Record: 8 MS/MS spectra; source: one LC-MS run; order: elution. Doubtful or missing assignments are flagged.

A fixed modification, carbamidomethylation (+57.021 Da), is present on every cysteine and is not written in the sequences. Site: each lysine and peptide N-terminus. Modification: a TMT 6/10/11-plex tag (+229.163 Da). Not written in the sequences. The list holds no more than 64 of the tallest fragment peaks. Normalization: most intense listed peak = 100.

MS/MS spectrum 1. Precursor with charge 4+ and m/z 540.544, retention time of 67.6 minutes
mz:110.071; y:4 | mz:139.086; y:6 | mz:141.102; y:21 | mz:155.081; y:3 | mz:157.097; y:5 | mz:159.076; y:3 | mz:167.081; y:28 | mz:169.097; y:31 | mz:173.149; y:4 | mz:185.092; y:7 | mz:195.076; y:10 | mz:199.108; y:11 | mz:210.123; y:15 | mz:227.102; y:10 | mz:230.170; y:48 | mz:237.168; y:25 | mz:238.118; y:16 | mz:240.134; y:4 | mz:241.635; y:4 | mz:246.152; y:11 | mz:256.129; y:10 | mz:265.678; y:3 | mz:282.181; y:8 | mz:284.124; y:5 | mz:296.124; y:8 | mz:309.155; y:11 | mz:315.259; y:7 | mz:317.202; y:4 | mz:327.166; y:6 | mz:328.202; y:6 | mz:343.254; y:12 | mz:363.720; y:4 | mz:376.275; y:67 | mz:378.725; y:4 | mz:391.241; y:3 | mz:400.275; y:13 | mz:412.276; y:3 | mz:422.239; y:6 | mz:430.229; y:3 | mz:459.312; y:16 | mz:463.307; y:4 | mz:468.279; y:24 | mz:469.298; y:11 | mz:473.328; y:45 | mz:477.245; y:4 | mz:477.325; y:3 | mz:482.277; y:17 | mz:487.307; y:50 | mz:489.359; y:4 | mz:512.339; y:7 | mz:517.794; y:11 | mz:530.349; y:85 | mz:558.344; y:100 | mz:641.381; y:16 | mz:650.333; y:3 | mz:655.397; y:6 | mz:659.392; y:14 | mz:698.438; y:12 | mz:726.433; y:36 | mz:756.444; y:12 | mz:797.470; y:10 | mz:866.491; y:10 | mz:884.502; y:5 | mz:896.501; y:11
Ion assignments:
376.275: y1 +K
473.328: y2 +P
237.168: y2^2
530.349: y3 +G
265.678: y3^2
659.392: y4 +E
756.444: y5 +P
378.725: y5^2
422.239: y6^2 +S
343.254: b1 +L
400.275: b2 +G
487.307: b3 +S
558.344: b4 +A
655.397: b5 +P
726.433: b6 +A
797.470: b7 +A
512.339: y3-H2O
641.381: y4-H2O
896.501: y7-H2O
469.298: b3-H2O
866.491: b8-H3PO4
315.259: a1
459.312: a3
698.438: a6
141.102: internal AP-CO
155.081: internal GP
157.097: internal SP-CO
159.076: internal SA
167.081: internal SP-H2O
169.097: internal AP
185.092: internal SP
199.108: internal PE-CO
227.102: internal PE
238.118: internal SAP-H2O
240.134: internal APA
256.129: internal SAP
282.181: internal PAL
284.124: internal PEG
327.166: internal SAPA
230.170: tag ion
Match: LGSAPAAS(+79.97)PALASPEGPK (highly likely); LGSAPAASPALAS(+79.97)PEGPK (less likely)
Modifications: phosphorylation on S8; Calculated mass: 2158.1441 Da; Bond coverage: 13 of 17; Protein: Coiled-coil domain-containing protein 9B (CCDC9B, Q6ZUT6); Species: Homo sapiens; Order taken from the database: S8-A12

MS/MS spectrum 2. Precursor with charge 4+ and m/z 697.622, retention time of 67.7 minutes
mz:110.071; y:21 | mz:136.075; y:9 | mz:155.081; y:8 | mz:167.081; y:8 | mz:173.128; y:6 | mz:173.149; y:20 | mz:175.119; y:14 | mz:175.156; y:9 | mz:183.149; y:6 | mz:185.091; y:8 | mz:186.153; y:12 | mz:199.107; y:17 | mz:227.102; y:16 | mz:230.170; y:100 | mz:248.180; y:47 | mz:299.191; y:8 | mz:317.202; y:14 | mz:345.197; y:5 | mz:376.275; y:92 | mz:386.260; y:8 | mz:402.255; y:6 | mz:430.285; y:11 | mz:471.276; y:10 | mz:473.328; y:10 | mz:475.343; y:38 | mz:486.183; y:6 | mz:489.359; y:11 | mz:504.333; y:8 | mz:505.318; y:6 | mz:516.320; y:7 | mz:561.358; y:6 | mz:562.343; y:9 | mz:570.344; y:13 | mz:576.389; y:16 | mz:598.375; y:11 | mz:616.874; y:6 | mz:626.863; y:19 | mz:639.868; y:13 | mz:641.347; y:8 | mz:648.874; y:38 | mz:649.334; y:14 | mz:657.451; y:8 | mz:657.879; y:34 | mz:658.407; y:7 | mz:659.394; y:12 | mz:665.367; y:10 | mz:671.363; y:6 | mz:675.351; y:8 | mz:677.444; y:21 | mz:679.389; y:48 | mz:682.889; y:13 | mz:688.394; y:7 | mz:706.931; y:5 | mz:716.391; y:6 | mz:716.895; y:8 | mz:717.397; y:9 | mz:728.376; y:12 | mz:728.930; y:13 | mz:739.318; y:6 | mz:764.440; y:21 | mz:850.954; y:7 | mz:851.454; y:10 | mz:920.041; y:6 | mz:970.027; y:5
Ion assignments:
376.275: y1 +K
475.343: y2 +V
576.389: y3 +T
677.444: y4 +T
402.255: b2 +TA
728.376: b9^2
471.276: b3-H3PO4
570.344: b4-H3PO4
679.389: b9-H3PO4^2
728.930: b10-H3PO4^2
764.440: b11-H3PO4^2
486.183: internal PESGD
657.451: internal VLSK
675.351: internal SKDD
230.170: tag ion
Match: TAS(+79.97)VLSKDDVAPESGDTTVK (highly likely); TASVLS(+79.97)KDDVAPESGDTTVK (less likely)
Modifications: phosphorylation on S3; Calculated mass: 2786.4559 Da; Bond coverage: 6 of 19; Protein: Ribosomal L1 domain-containing protein 1 (RSL1D1, O76021); Species: Homo sapiens; Order taken from the database: T1-A2, S3-D9, V10-D16

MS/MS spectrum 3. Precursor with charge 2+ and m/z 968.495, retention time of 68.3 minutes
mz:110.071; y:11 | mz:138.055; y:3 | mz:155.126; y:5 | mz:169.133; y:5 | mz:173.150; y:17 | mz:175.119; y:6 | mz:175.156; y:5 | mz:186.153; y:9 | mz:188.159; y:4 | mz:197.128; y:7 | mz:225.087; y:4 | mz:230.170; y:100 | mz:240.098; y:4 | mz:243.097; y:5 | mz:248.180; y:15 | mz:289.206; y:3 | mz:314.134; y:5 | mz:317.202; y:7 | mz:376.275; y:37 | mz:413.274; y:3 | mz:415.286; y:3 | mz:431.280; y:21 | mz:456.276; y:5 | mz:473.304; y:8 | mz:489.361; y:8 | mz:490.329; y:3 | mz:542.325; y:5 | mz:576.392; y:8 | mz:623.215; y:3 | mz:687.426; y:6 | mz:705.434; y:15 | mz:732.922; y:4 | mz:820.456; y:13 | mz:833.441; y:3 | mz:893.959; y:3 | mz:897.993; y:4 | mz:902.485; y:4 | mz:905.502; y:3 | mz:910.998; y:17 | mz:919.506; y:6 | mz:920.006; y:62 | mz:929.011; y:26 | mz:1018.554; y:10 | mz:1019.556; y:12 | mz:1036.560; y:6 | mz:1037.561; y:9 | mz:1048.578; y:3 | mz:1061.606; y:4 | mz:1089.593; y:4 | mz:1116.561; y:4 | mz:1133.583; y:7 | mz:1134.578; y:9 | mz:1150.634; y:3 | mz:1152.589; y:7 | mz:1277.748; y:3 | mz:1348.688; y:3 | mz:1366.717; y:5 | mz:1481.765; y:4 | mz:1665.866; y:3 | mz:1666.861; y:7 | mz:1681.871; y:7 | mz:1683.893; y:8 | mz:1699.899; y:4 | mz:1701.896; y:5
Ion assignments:
376.275: y1 +K
489.361: y2 +L
576.392: y3 +S
705.434: y4 +E
820.456: y5 +D
1048.578: y7 +LD
317.202: b1 +S
473.304: b2 +R
687.426: y4-H2O
456.276: b2-NH3
542.325: b3-H3PO4
1018.554: b7-H3PO4
1133.583: b8-H3PO4
289.206: a1
919.506: prec-H3PO4^2
230.170: tag ion
1019.556: b7-H3PO4 M+1
1134.578: b8-H3PO4 M+1
Match: SRS(+79.97)FTLDDESLK (more likely than not); SRSFT(+79.97)LDDESLK (less likely)
Protein: Proline and serine-rich protein 2 (PROSER2, Q86WR7); Species: Homo sapiens

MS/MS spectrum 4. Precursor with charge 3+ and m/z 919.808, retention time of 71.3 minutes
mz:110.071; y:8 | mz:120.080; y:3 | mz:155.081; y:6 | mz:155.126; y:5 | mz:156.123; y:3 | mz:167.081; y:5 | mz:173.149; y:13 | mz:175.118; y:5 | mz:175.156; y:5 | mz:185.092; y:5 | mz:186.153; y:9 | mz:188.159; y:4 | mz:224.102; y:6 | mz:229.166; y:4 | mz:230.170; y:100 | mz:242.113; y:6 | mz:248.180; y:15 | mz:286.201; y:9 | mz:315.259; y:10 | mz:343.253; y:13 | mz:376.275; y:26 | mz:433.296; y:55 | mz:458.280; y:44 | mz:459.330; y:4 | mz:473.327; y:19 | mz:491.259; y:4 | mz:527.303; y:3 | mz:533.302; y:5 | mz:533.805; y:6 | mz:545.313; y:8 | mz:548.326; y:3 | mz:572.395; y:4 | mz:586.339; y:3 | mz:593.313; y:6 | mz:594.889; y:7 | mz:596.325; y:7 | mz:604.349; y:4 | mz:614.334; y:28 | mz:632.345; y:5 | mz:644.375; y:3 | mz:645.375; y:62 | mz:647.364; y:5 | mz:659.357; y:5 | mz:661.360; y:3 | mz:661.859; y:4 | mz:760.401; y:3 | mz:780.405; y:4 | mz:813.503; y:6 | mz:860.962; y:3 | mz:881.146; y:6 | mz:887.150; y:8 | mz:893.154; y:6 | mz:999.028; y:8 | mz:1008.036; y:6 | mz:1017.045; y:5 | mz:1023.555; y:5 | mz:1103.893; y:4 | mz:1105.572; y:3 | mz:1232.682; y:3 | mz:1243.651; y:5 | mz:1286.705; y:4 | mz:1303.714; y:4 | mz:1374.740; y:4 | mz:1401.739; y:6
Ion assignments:
376.275: y1 +K
433.296: y2 +G
548.326: y3 +D
645.375: y4 +P
760.401: y5 +D
1232.682: y7 +KD
1303.714: y8 +A
1023.555: y16^2
343.253: b1 +L
458.280: b2 +D
545.313: b3 +S
1286.705: y8-NH3
527.303: b3-H2O
614.334: b4-H3PO4
1008.036: b16-H3PO4^2
315.259: a1
887.150: prec-H3PO4^3
167.081: internal PS-H2O
185.092: internal PS
659.357: internal AKDD
230.170: tag ion
Match: LDSS(+79.97)PSVSSTLAAKDDPDGK (about even); LDSSPS(+79.97)VSSTLAAKDDPDGK (less likely); LDSSPSVS(+79.97)STLAAKDDPDGK (less likely); LDSSPSVSS(+79.97)TLAAKDDPDGK (less likely)
Protein: Treacle protein (TCOF1, Q13428); Species: Homo sapiens

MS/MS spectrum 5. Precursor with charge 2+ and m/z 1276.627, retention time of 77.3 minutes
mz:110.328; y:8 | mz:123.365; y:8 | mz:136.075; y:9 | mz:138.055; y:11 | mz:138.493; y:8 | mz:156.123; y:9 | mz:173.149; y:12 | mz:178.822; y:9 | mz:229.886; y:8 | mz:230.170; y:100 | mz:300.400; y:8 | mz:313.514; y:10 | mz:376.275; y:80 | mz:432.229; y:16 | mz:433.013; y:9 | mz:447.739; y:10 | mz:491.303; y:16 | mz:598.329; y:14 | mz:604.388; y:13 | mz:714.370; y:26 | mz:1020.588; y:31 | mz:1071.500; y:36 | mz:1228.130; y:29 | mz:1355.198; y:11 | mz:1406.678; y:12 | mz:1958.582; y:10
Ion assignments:
376.275: y1 +K
491.303: y2 +D
604.388: y3 +L
1020.588: y7
432.229: b2 +SD
714.370: b5-H3PO4
1071.500: b9-H3PO4
136.075: immonium Y
230.170: tag ion
Match: SDRGS(+79.97)GQGDSLYPVGYLDK (more likely than not); SDRGSGQGDS(+79.97)LYPVGYLDK (less likely)
Protein: ER membrane protein complex subunit 4 (EMC4, Q5J8M3); Species: Homo sapiens

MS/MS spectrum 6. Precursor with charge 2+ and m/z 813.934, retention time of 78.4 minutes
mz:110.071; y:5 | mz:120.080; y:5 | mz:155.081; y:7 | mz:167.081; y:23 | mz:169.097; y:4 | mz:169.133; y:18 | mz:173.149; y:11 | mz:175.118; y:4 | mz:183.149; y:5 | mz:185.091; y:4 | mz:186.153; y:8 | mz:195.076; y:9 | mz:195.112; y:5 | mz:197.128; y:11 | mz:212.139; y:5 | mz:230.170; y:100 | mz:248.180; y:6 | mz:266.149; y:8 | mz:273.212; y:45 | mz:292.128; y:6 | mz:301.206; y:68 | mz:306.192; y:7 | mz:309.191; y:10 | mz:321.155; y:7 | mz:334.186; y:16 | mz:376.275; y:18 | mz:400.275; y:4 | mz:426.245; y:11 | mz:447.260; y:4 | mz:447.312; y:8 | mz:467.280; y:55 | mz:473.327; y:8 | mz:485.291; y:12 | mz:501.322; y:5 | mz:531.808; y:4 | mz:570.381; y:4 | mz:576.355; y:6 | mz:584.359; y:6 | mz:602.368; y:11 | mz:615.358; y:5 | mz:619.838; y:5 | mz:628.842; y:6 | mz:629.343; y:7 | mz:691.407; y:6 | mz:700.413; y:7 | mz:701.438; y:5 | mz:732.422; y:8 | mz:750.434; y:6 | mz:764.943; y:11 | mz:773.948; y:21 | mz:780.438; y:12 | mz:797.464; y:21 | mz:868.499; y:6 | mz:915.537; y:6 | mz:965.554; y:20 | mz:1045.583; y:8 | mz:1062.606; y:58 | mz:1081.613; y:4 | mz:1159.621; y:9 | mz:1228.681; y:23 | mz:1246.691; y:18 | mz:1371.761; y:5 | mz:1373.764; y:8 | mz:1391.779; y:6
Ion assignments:
376.275: y1 +K
447.312: y2 +A
732.422: y5 +GNN
301.206: b1 +A
615.358: b5
1228.681: y11-H3PO4
797.464: b7-H3PO4
273.212: a1
764.943: prec-H3PO4^2
230.170: tag ion
Match: ALGSGIS(+79.97)GNNAK (more likely than not); ALGS(+79.97)GISGNNAK (less likely)
Protein: Serine/threonine-protein kinase 40 (STK40, Q8N2I9); Species: Homo sapiens

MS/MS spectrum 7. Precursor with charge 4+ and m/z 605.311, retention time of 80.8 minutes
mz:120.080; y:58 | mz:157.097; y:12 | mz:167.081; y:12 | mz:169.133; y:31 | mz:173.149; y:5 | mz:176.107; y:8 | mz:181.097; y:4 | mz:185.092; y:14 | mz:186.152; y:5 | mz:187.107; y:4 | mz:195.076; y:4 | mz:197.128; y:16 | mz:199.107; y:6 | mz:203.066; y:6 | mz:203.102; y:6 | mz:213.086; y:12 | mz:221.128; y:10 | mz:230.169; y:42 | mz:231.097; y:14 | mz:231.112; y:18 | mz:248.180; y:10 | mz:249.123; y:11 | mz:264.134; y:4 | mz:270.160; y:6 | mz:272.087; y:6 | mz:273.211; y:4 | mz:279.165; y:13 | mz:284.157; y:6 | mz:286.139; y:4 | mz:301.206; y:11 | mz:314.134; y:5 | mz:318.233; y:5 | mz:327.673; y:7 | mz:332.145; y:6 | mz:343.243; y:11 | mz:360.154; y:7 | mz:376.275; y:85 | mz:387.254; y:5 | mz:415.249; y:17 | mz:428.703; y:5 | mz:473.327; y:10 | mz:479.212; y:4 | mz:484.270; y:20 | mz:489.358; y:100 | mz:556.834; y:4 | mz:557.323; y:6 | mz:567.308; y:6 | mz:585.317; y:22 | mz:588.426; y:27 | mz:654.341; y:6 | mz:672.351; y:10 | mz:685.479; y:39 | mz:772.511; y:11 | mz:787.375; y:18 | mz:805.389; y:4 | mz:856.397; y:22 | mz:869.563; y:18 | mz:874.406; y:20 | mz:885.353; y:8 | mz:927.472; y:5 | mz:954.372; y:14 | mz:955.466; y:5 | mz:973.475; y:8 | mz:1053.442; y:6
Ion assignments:
376.275: y1 +K
489.358: y2 +L
588.426: y3 +V
685.479: y4 +P
343.243: y4^2
772.511: y5 +S
869.563: y6 +P
301.206: b1 +A
415.249: b2 +N
885.353: b6
484.270: b3-H3PO4
585.317: b4-H3PO4
672.351: b5-H3PO4
787.375: b6-H3PO4
874.406: b7-H3PO4
954.372: b7-H2O
973.475: b8-H3PO4
1053.442: b8-H2O
273.211: a1
387.254: a2
157.097: internal PS-CO
167.081: internal PS-H2O
169.133: internal PV-CO
181.097: internal TP-H2O
185.092: internal PS
187.107: internal SV
197.128: internal PV
199.107: internal TP
203.066: internal SD
203.102: internal TE-CO
213.086: internal TE-H2O
221.128: internal FT-CO
231.097: internal TE
231.112: internal FT-H2O
249.123: internal FT
284.157: internal SPV
286.139: internal TPS
314.134: internal TET-H2O
332.145: internal TET
479.212: internal FTET
120.080: immonium F
230.169: tag ion
Match: ANS(+79.97)TSDSVFTETPSPVLK (highly likely); ANST(+79.97)SDSVFTETPSPVLK (less likely); ANSTS(+79.97)DSVFTETPSPVLK (less likely)
Modifications: phosphorylation on S3; Calculated mass: 2417.2133 Da; Bond coverage: 9 of 17; Protein: Cdc42 effector protein 3 (CDC42EP3, Q9UKI2); Species: Homo sapiens; Order taken from the database: S3-D6, S7-T12

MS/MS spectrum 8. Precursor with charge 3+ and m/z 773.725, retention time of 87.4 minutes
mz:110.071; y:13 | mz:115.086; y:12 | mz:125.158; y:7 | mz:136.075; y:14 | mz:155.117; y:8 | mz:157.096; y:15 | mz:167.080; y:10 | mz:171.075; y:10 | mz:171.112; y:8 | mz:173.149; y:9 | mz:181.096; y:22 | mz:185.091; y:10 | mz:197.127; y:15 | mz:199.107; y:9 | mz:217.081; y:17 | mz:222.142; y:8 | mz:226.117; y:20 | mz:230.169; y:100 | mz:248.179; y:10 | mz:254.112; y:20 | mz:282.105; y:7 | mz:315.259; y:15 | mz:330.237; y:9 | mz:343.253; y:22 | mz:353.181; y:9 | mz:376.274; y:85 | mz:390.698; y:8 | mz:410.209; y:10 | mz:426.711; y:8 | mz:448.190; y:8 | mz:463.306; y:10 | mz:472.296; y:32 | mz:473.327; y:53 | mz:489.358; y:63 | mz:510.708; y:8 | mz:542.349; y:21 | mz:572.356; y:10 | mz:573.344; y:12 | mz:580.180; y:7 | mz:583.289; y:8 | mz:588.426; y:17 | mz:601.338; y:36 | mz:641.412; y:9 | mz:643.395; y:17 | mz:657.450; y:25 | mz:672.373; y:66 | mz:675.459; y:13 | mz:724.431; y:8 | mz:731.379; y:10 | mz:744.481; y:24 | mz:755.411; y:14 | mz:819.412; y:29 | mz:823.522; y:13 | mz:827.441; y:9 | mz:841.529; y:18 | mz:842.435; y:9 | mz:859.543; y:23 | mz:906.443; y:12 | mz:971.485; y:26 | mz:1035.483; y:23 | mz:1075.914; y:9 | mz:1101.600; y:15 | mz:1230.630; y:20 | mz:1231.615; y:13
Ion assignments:
376.274: y1 +K
489.358: y2 +L
588.426: y3 +V
675.459: y4 +S
859.543: y6 +PS
343.253: b1 +L
472.296: b2 +E
601.338: b3 +E
672.373: b4 +A
819.412: b5 +M(+15.99)
906.443: b6 +S
1035.483: b7 +E
657.450: y4-H2O
744.481: y5-H2O
841.529: y6-H2O
755.411: b5-CH4SO
971.485: b7-CH4SO
1231.615: b9-H3PO4
315.259: a1
573.344: a3
157.096: internal PS-CO
167.080: internal PS-H2O
185.091: internal PS
217.081: internal SE
230.169: tag ion
Match: LEEAM(+15.99)SELT(+79.97)MPSSVLK (more likely than not); LEEAM(+15.99)SELTMPS(+79.97)SVLK (less likely); LEEAM(+15.99)SELTMPSS(+79.97)VLK (less likely)
Protein: Tetratricopeptide repeat protein 7A (TTC7A, Q9ULT0); Species: Homo sapiens

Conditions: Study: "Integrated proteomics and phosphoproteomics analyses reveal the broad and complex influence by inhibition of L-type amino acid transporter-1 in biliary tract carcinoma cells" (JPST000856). Biological source: Homo sapiens. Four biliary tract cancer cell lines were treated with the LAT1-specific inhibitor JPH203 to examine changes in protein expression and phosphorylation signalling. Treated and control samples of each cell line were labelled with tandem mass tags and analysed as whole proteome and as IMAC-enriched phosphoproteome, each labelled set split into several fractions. The digestion used trypsin. The mass spectrometer used for acquisition was Q Exactive.